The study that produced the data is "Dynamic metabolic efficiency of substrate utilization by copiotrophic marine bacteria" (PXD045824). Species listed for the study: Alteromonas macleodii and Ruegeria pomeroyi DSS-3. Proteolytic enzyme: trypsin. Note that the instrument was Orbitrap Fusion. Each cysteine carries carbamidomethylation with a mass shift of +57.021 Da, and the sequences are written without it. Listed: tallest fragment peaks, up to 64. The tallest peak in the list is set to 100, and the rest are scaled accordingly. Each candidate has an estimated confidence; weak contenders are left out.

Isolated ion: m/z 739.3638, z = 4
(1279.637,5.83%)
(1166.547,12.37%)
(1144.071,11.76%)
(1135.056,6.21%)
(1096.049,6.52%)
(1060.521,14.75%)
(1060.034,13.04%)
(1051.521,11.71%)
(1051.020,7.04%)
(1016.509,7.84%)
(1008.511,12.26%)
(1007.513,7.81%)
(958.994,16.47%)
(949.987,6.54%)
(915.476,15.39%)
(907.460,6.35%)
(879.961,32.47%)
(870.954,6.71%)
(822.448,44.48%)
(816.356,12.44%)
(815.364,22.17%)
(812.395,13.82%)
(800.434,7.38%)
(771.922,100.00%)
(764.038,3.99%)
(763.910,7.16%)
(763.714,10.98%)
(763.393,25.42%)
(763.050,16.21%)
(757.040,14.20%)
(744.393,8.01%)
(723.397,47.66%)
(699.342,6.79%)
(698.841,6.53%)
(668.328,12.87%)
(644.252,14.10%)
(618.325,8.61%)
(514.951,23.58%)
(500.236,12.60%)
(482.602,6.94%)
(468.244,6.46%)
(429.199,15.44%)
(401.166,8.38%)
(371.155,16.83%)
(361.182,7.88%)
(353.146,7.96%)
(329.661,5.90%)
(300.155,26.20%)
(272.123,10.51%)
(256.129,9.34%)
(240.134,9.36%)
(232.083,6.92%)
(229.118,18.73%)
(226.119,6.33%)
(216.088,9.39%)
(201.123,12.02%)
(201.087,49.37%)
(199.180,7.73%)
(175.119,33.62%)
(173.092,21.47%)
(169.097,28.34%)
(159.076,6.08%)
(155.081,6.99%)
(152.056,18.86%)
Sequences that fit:
  AEVEAPAPASDSADTPPLARPVPGPAEADR [0.90]
Modified residues: none
Molecular formula: C126H200N36O46
Precursor mass error: -5.3 ppm
Share of listed intensity explained: 74%
Bonds covered: 19 of 29
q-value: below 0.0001
Measured neutral mass: 2953.426 Da
Order not shown by the fragments: A1-E2, P6-A7, P8-A9, P17-L18, A19-R20, P21-V22, P23-G24, P25-E27, A28-D29
Peak annotations: 155.08: internal-PG | 159.08: internal-AS | 169.10: internal-AP | 173.09: a2 | 175.12: y1 | 201.09: b2 | 201.12: internal-EV-CO | 226.12: internal-GPA | 229.12: internal-EV | 240.13: internal-APA | 256.13: internal-PAS | 272.12: internal-AEA | 300.16: b3 | 329.66: y6^2+ | 361.18: y3 | 371.16: internal-PASD | 429.20: b4 | 482.60: y14^3+ | 500.24: b5 | 514.95: y15^3+ | 618.33: y12^2+ | 668.33: b7 | 723.40: y14^2+ | 763.05: y23^3+ | 771.92: y15^2+ | 812.40: y8 | 822.45: y16^2+ | 870.95: y17-H2O^2+ | 879.96: y17^2+ | 915.48: y18^2+ | 949.99: y19-H2O^2+ | 958.99: y19^2+ | 1007.51: y20-H2O^2+ | 1008.51: y10 | 1016.51: y20^2+ | 1051.02: y21-H2O^2+ | 1051.52: y21-NH3^2+ | 1060.03: y21^2+ | 1135.06: y23-H2O^2+ | 1144.07: y23^2+